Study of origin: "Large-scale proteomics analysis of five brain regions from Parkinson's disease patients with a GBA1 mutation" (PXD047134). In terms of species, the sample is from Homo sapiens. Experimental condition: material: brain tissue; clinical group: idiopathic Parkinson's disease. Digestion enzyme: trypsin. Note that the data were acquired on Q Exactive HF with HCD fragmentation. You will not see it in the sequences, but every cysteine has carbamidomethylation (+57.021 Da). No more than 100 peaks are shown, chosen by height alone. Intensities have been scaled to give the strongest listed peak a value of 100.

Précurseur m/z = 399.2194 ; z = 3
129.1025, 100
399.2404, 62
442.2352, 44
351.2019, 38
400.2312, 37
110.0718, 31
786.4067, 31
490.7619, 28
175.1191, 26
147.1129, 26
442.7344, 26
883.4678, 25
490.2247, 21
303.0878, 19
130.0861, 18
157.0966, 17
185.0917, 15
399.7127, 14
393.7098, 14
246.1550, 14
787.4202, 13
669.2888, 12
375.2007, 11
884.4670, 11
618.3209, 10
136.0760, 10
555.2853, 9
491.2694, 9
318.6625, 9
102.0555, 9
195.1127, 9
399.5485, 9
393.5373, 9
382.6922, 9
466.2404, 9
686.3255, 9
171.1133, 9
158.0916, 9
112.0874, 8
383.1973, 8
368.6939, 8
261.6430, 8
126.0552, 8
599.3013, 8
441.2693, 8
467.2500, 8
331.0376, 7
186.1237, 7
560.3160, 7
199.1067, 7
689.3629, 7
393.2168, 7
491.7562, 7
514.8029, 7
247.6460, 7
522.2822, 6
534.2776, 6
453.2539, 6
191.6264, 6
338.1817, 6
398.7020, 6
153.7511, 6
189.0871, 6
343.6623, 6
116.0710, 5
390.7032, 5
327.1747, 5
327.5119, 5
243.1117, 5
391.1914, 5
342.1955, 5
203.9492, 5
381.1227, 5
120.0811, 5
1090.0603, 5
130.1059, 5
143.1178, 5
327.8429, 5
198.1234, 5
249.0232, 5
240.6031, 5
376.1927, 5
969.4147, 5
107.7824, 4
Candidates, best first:
#1 KSPPPAKDEAR (high, 99%)
Mods: none
Calculated mass: 1194.6357 Da
Mass error: +0.6 ppm
Taxon: Homo sapiens
Precursor neutral mass: 1194.636 Da
Residues the ladder does not order: none
Explained peaks:
175.1191 → y1 +R
246.1550 → y2 +A
375.2007 → y3 +E
490.2247 → y4 +D
618.3209 → y5 +K
689.3629 → y6 +A
786.4067 → y7 +P
393.7098 → y7++
883.4678 → y8 +P
442.2352 → y8++
490.7619 → y9++ +P
327.5119 → y9+++
534.2776 → y10++ +S
157.0966 → b3++ +KSP
158.0916 → y1-NH3
198.1234 → b2-H2O
199.1067 → b2-NH3
560.3160 → b6-H2O
393.2168 → p-H2O+++
393.5373 → p-NH3+++
102.0555 → E immonium
112.0874 → R-NH3 immonium
327.8429 → y9+++ isotope
442.7344 → y8++ isotope
884.4670 → y8 isotope